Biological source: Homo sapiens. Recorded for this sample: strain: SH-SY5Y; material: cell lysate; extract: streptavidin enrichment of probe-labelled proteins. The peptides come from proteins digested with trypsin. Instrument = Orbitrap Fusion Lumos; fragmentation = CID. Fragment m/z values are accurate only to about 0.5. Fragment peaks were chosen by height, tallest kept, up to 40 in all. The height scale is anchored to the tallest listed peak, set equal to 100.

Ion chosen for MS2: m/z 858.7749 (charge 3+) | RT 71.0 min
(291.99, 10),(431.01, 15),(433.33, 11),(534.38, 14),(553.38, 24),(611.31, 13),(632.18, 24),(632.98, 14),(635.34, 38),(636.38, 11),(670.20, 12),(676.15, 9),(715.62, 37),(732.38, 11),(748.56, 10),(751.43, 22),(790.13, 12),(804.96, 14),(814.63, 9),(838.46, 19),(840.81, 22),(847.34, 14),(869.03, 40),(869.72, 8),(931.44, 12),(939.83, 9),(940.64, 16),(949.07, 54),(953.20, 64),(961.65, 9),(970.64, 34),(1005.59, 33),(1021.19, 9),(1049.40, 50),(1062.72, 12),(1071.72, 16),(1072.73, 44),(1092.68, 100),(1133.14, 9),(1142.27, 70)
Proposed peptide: YQVSSLC(cam)GTDNEDK(tmt)ITTGK(tmt) [0.99]
Monoisotopic mass: 2573.3049 Da
Error: -0.8 ppm
Matched intensity: 65%
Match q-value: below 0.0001
From protein: Zinc finger MYM-type protein 2 (ZMYM2, Q9UBW7)
Measured neutral mass: 2573.303 Da
Order taken from the database: Y1-Q2, N11-D13, G18-K19
Annotation: 1092.68 = y16(2+), 1142.27 = y17(2+), 949.07 = y13(2+), 1049.40 = y15(2+), 869.03 = y12(2+), 635.34 = y4, 970.64 = b15(2+), 1005.59 = y14(2+), 553.38 = y6(2+), 840.81 = y11(2+), 838.46 = b7, 1071.72 = b17(2+), 534.38 = y3, 790.13 = y10(2+), 1062.72 = b17-18(2+), 636.38 = y4 isotope, 732.38 = y9(2+), 433.33 = y2, 748.56 = y5, 291.99 = b2, 1021.19 = b16(2+), 961.65 = b15-18(2+), 1133.14 = y17-18(2+)